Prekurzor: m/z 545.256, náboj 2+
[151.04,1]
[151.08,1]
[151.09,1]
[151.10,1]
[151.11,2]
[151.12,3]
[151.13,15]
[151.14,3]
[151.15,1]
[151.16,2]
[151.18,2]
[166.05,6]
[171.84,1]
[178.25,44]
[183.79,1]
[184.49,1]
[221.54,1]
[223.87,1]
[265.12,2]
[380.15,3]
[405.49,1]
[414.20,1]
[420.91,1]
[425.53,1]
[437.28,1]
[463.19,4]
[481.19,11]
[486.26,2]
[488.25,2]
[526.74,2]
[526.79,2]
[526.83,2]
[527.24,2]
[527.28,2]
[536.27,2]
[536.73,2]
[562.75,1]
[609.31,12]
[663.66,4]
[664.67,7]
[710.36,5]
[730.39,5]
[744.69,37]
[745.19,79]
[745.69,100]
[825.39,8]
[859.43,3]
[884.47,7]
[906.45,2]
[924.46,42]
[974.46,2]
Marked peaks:
| m/z | ion |
|---|---|
| 166.05 | y1+ |
| 265.12 | y2+ |
| 380.15 | y3+ |
| 481.19 | y4+ |
| 609.31 | b5+ |
| 710.36 | b6+ |
| 825.39 | b7+ |
| 924.46 | b8+ |
| 463.19 | y4-H2O+ |
| 906.45 | b8-H2O+ |
Best hit: HPQFVTDVM[Oxidation]
Est. probability: 99%
Mods: oxidation on M9 | Formula: C48H72N12O15S | Theoretical neutral mass: 1088.4961 Da | Intensity explained: 21% | Cleavages seen: 4 of 8 | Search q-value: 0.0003 | Stretches of unproven order: H1-V5

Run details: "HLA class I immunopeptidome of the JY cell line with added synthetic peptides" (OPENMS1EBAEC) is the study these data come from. The biological material was derived from Homo sapiens. No enzymatic digestion preceded the measurement of these peptides. The fragmentation method was CID.